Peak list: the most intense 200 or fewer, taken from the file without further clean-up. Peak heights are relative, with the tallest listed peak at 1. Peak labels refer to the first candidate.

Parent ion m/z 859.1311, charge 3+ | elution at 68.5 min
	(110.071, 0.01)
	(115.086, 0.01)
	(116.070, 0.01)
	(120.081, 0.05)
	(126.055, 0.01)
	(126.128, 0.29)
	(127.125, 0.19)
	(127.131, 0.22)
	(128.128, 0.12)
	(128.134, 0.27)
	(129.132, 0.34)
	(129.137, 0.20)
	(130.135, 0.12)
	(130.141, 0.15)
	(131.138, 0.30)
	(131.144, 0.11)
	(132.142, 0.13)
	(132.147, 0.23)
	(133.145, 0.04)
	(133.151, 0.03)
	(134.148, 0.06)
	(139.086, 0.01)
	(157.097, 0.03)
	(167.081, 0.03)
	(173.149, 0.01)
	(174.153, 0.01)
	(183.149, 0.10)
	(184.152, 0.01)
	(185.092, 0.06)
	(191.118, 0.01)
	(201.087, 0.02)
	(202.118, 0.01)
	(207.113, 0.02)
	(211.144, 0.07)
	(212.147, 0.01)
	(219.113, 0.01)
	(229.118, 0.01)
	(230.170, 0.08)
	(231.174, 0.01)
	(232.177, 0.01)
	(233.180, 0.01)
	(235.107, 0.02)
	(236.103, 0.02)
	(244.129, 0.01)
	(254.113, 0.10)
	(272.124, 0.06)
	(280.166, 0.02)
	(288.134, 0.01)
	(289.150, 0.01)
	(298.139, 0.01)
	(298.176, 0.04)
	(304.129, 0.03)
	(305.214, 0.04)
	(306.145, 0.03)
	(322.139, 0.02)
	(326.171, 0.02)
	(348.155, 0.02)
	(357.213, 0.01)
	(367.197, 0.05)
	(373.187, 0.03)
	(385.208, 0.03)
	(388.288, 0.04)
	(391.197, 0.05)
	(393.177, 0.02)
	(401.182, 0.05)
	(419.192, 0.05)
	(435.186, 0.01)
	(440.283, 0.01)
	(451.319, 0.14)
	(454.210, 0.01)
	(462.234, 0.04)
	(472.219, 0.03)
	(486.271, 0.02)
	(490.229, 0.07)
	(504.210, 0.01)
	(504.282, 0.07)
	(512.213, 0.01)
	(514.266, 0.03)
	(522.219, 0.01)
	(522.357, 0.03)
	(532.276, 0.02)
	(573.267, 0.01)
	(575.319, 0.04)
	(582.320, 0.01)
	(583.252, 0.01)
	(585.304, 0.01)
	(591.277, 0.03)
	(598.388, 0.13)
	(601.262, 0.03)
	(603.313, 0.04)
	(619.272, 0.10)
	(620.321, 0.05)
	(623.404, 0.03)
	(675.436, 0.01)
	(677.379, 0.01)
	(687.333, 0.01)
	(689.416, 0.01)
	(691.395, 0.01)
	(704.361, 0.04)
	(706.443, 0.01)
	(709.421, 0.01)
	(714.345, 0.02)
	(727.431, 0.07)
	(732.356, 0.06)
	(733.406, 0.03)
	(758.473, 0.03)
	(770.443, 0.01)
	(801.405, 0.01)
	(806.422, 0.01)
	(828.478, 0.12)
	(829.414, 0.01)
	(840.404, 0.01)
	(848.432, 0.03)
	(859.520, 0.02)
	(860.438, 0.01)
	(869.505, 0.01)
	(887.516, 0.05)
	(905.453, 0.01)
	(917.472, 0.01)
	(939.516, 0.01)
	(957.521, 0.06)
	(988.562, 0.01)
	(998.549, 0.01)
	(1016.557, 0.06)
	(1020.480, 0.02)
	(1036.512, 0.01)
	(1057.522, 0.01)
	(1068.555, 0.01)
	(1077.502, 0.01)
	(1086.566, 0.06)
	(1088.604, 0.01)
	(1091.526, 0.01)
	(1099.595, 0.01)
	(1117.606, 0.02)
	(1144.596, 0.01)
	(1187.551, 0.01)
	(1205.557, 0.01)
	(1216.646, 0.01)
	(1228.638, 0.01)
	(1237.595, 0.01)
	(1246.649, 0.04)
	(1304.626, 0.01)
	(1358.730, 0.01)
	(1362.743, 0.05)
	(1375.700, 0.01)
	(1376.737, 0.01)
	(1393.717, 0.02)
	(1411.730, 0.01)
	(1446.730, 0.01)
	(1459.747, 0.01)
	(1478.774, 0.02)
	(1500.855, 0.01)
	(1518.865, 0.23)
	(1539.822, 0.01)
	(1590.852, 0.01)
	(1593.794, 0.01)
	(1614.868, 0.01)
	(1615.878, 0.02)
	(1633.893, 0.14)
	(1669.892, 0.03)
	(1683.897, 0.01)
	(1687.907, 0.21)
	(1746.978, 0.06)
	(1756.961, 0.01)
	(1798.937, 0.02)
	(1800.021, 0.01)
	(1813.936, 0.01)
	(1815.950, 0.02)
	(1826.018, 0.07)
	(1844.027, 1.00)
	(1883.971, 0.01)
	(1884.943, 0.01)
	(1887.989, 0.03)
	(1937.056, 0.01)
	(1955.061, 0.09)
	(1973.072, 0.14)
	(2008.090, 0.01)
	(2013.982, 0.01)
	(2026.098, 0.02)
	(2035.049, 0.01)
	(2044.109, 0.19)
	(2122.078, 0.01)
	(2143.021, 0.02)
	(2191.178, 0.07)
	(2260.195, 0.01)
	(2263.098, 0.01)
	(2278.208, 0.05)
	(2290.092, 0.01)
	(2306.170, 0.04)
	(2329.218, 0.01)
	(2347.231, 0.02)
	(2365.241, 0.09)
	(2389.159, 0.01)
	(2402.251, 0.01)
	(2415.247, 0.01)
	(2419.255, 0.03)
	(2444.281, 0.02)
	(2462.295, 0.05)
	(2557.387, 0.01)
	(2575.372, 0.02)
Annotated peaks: y1 451.32; y2 598.39; y3 727.43; y4 828.48; y5 957.52; y6 1086.57; y7 1518.87; y8 1633.89; y9 1746.98; y10 1844.03; y11 1973.07; y12 2044.11; y13 2191.18; y14 2278.21; y15 2365.24; y16 2462.30; b2 211.14; b3 298.18; b4 385.21; b5 532.28; b6 603.31; b7 732.36; b8 829.41; b10 1057.52; y3-H2O 709.42; y5-H2O 939.52; y6-H2O 1068.56; y7-H2O 1500.86; y8-H2O 1615.88; y10-H2O 1826.02; y11-H2O 1955.06; y12-H2O 2026.10; y14-H2O 2260.20; y15-H2O 2347.23; y16-H2O 2444.28; b3-H2O 280.17; b4-H2O 367.20; b5-H2O 514.27; b6-H2O 585.30; b7-H2O 714.35; a2 183.15; a4 357.21; a5 504.28; a6 575.32; a7 704.36; prec 2575.37; int. PS-CO 157.10; int. PS-H2O 167.08; int. PS 185.09; int. FA-CO 191.12; int. AE 201.09; int. SF-CO 207.11; int. FA 219.11; int. LD 229.12; int. SF 235.11; int. PSS-H2O 254.11; int. PSS 272.12; int. SFA-H2O 288.13; int. AEP 298.14; int. SSF-H2O 304.13; int. SFA 306.15; int. SSF 322.14; int. PLD 326.17; int. FAE 348.16; int. SSFA 393.18; int. PSSF 419.19; int. SFAE 435.19; int. PSSFA 490.23; int. PSSFAE 619.27; int. DK(tmtpro)E 677.38; int. K(tmtpro)EE 691.40; int. PLDK(tmtpro) 758.47; int. DK(tmtpro)EE 806.42; int. PLDK(tmtpro)E 887.52; int. PLDK(tmtpro)EE 1016.56; F immonium 120.08; whole tag 305.21; tag reporter 126.13; tag reporter 127.13; tag reporter 127.13; tag reporter 128.13; tag reporter 128.13; tag reporter 129.13; tag reporter 129.14; tag reporter 130.14; tag reporter 130.14; tag reporter 131.14; tag reporter 131.14; tag reporter 132.14; tag reporter 132.15; tag reporter 133.15; tag reporter 133.15; tag reporter 134.15; a2 iso1 184.15; b2 iso1 212.15
Ranking:
* LPSSFAEPLDK(tmtpro)EETEFK(tmtpro) [99%]
Theoretical neutral mass: 2574.3714 Da | Precursor mass error: +0.0 ppm | Backbone bonds with an ion: 16 of 16 | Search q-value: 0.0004 | Observed mass: 2574.371 Da

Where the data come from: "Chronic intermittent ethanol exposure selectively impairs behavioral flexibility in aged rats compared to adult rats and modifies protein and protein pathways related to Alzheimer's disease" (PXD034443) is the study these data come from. The sample comes from Rattus norvegicus. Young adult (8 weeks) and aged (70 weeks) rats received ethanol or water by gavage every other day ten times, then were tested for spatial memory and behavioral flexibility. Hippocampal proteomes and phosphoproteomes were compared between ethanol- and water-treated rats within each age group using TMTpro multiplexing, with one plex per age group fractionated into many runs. Experimental condition: material: hippocampus; time: young adult (8 weeks old at start); tmt mix: ethanol gavage and water gavage rats; fraction: 18. Protease: trypsin. The measurements were made on Q Exactive HF.